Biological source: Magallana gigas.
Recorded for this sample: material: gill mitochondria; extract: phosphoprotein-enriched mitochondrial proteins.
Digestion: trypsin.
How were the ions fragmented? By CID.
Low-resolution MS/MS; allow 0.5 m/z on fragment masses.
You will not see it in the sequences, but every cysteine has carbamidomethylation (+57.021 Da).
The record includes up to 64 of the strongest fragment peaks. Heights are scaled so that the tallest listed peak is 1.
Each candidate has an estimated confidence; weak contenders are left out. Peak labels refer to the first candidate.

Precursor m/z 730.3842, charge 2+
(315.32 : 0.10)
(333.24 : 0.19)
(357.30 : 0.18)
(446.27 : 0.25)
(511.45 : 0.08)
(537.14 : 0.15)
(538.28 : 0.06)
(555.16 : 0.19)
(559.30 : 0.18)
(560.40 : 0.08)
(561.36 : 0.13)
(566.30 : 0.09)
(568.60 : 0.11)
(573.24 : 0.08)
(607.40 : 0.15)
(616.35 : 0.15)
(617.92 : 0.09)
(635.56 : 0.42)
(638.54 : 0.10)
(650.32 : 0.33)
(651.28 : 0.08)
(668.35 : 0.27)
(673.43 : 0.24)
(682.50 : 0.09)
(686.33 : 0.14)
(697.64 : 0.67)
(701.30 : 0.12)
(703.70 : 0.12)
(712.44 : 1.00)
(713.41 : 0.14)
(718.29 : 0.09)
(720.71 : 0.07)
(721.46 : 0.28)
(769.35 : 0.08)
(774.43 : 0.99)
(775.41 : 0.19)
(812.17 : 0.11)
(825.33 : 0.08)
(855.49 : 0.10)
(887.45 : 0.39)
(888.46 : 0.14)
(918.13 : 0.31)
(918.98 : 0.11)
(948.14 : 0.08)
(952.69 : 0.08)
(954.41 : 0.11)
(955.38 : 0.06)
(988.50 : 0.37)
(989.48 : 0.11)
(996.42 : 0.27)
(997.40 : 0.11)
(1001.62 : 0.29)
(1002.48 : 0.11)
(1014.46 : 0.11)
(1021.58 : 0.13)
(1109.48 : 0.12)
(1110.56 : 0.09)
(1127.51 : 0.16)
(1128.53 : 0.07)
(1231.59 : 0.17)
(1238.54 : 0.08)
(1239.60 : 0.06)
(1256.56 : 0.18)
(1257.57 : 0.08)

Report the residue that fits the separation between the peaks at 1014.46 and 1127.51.
The spacing of 113.05 matches leucine or isoleucine (L/I), whose residue mass is 113.08.

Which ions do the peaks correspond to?
* 333.24 = y3
* 446.27 = y4
* 555.16 = b5-H2O
* 559.30 = y5
* 560.40 = y5 isotope
* 573.24 = b5
* 616.35 = y11 2+
* 668.35 = b6-H2O
* 673.43 = y6
* 686.33 = b6
* 721.46 = parent-H2O 2+
* 769.35 = b7-H2O
* 774.43 = y7
* 775.41 = y7 isotope
* 887.45 = y8
* 888.46 = y8 isotope
* 988.50 = y9
* 989.48 = y9 isotope
* 996.42 = b9-H2O
* 1014.46 = b9
* 1109.48 = b10-H2O
* 1127.51 = b10
* 1128.53 = b10 isotope
* 1231.59 = y11
* 1238.54 = b11-H2O
* 1256.56 = b11
* 1257.57 = b11 isotope

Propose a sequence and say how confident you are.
{"EVDQTITNILEGK": "confident, 99%"}

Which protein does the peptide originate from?
Centromere protein J (CGI_10028831, K1RMM6), residues 259 to 271; number of other genes with the same peptide: 1.

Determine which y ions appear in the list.
y3, y4, y5, y6, y7, y8, y9 and y11.

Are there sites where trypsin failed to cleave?
None.